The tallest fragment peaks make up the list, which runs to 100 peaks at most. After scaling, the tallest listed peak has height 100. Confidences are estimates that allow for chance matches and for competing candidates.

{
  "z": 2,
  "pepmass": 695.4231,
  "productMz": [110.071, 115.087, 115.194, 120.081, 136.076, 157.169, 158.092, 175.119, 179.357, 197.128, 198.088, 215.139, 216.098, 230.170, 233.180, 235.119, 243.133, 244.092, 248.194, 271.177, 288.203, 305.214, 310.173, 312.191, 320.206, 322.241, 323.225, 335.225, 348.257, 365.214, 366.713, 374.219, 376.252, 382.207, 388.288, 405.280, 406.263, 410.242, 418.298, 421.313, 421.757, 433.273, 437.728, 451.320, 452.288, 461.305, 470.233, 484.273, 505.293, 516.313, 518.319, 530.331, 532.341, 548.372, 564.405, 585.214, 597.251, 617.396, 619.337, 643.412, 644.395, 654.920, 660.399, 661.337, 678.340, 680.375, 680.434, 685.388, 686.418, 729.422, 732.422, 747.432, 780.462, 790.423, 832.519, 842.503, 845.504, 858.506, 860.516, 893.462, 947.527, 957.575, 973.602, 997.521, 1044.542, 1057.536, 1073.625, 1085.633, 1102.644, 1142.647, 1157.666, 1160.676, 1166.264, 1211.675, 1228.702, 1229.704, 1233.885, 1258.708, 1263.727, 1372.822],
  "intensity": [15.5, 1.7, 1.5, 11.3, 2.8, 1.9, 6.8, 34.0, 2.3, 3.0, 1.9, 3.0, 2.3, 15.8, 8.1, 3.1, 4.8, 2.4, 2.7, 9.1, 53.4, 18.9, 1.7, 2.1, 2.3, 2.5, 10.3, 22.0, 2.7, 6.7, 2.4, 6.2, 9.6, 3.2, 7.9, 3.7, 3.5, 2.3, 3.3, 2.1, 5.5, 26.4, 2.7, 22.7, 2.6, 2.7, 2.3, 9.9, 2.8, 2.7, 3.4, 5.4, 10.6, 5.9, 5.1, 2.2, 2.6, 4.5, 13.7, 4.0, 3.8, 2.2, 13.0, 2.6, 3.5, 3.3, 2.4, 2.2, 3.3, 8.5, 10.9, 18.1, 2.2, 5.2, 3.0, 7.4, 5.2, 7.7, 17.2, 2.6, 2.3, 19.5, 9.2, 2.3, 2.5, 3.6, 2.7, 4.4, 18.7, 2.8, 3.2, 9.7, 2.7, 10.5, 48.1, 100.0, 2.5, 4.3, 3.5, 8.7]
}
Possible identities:
- (tmtpro)-QVQSLLELR - 99%
Formula: C55[13C]7H109N15[15N]2O18 | Precursor error: +0.3 ppm | Matched intensity: 36% | Backbone bonds with an ion: 8 of 8 | Taxon: Mus musculus | Measured neutral mass: 1388.832 Da | Stretches of unproven order: none
What each peak is: y1-17 158.092, y1 175.119, y2-17 271.177, y2 288.203, tag ion 305.214, a1 405.280, b1 433.273, y4 530.331, b2 532.341, y5 643.412, b3 660.399, precursor-18^2+ 686.418, b4-18 729.422, b4 747.432, a5 832.519, b5-18 842.503, y7 858.506, b5 860.516, y8 957.575, b6 973.602, b7 1102.644

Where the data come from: Sample organism: Mus musculus. Sample conditions: strain: C57BL/6J; genotype: wild type; mixed in run: ages 6, 15, 24 and 30 months. The proteins had been digested by trypsin. Acquisition instrument: Orbitrap Fusion Lumos.